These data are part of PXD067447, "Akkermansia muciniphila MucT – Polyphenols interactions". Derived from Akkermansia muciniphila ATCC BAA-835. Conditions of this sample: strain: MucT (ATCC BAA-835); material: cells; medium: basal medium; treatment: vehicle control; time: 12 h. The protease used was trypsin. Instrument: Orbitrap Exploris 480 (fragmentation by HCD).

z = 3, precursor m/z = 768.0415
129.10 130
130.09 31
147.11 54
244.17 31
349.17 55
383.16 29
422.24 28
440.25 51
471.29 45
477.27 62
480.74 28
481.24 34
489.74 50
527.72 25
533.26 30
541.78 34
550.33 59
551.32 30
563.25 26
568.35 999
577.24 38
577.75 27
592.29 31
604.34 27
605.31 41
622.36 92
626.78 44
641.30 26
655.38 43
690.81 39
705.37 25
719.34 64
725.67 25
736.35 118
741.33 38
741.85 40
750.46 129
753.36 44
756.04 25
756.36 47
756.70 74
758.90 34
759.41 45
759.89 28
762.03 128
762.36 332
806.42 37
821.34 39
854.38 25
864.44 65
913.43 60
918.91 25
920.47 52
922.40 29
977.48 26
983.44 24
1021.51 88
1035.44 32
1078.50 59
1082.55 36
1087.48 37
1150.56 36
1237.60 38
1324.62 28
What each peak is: 762.36: prec-NH3+++, 129.10: y1-H2O+, 762.03: prec-H2O+++, 736.35: b6+, 1021.51: y9+, 864.44: b7+, 477.27: y4+, 913.43: b16++, 1078.50: b19++, 349.17: y3+, 147.11: y1+, 920.47: y8+, 489.74: b8++, 605.31: b5+, 1237.60: y11+, 806.42: y7+, 1150.56: y10+, 481.24: b8-NH3++, 592.29: y5+, 130.09: y1-NH3+, 533.26: b9++, 1324.62: y12+, 480.74: b8-H2O++, 641.30: b11++, 977.48: b17++, 705.37: y6+
Suggested sequence: SFRDVMKNSSETNTLDKSDK
Confidence: 99%
Not ruled out: none in contention
Modified residues: none; Chemical formula: C94H156N28O37S; Mass error: +5.2 ppm; Share of listed intensity explained: 40%; Cleavages seen: 14 of 19; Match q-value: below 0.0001; Organism: Akkermansia muciniphila; Order not shown by the fragments: S1-V5, S18-D19